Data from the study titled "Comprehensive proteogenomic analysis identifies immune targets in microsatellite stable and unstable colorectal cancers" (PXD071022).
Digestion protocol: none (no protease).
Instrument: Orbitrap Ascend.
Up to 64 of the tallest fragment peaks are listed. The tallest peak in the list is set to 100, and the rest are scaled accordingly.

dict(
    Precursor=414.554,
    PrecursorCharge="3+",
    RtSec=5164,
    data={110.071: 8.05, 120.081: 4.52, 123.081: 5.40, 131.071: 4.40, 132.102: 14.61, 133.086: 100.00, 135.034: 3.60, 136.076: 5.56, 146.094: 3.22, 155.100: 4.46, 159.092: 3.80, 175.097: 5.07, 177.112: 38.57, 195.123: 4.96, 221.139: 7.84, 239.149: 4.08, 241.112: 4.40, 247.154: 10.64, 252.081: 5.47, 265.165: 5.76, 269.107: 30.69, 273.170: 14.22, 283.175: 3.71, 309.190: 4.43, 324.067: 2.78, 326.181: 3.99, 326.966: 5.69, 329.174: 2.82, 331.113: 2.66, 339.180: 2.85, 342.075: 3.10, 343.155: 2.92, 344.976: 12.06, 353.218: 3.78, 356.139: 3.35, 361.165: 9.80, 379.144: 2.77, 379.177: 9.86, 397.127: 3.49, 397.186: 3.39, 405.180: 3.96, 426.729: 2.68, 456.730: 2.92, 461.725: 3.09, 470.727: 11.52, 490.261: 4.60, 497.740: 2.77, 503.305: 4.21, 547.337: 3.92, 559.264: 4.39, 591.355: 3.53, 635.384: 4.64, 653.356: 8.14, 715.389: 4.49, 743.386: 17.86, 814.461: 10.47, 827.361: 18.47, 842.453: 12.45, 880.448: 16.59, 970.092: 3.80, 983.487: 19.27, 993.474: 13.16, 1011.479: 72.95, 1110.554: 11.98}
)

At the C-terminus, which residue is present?
Leucine or isoleucine, L/I.

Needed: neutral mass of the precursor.
1240.640 Da, i.e. (m/z − 1.00728) × 3.

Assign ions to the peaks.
{"132.10": "y1", "269.11": "b2", "356.14": "b3", "827.36": "b6", "470.73": "b7 2+", "1011.48": "b8", "1110.55": "b9", "405.18": "b6-H2O 2+", "461.73": "b7-H2O 2+", "993.47": "b8-H2O", "241.11": "a2", "983.49": "a8", "559.26": "int(SWER)", "110.07": "Imm-H", "159.09": "Imm-W"}

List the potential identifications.
MHSWERLAVL
Certainty: confident

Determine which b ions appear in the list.
b2, b3, b6, b7, b8 and b9.

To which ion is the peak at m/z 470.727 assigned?
The peak at m/z 470.727 is assigned to b7 2+, which represents the first 7 residues (MHSWERL), charge 2+.